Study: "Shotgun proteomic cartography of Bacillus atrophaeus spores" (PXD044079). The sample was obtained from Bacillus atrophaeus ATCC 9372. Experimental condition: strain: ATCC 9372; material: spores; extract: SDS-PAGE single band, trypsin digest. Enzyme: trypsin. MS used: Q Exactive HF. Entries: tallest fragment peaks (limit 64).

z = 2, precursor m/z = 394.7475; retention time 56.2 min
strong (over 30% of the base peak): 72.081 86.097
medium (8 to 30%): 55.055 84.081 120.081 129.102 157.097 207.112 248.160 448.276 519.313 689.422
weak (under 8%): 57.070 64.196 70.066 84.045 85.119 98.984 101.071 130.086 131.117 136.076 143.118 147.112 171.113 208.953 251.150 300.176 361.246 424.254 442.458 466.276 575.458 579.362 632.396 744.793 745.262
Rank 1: VGLASLTK, probability 99%
Modifications: none
Calculated mass: 787.4804 Da
Matched intensity: 75%
Bond coverage: 7 of 7
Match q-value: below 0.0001
Protein match: 3-ketoacyl-(Acyl-carrier-protein) reductase (fabG, A0ABM5LZX1)
Location: 160-167
Order taken from the database: none
Assigned peaks:
Imm-V	72.081
Imm-K-NH3	84.081
Imm-L/I	86.097
a2	129.102
y1-NH3	130.086
int GL-CO	143.118
y1	147.112
b2	157.097
int GL	171.113
y2	248.160
y3	361.246
y4	448.276
y5	519.313
y6	632.396
y7	689.422